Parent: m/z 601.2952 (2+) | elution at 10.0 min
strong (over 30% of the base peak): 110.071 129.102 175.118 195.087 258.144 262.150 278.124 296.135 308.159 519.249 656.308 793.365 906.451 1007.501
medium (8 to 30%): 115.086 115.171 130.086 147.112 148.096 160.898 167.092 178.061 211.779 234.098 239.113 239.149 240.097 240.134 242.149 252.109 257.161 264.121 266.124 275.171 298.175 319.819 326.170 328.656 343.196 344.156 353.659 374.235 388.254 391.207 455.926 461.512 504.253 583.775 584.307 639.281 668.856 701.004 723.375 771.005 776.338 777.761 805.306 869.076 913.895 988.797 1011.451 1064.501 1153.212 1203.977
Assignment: GHTLHHQESR
ID confidence: 99%
Also possible: none close
PTMs: none | Calculated mass: 1200.5748 Da | Matched intensity: 53% | Protein: Plakophilin-2 (PKP2, Q99959) | Position in protein: 175-184 | Protein's organism: Homo sapiens | Precursor neutral mass: 1200.576 Da
Labelled peaks:
imm H: 110.071
a2: 167.092
y1: 175.118
b2: 195.087
internal HT: 239.113
y2: 262.150
internal HQ: 266.124
b3-H2O: 278.124
b3: 296.135
y5(2+): 328.656
b4-H2O: 391.207
y8(2+): 504.253
y4: 519.249
y5-NH3: 639.281
y5: 656.308
y6-NH3: 776.338
y6: 793.365
y7: 906.451
y8: 1007.501

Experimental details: Material from Homo sapiens was analysed. Conditions of this sample: clinical group: histologically normal; time: adult; material: heart; extract: SDS-PAGE gel protein fractionation; method: gel fractionation, LTQ Orbitrap Elite; fraction: 09. Fragmentation | HCD.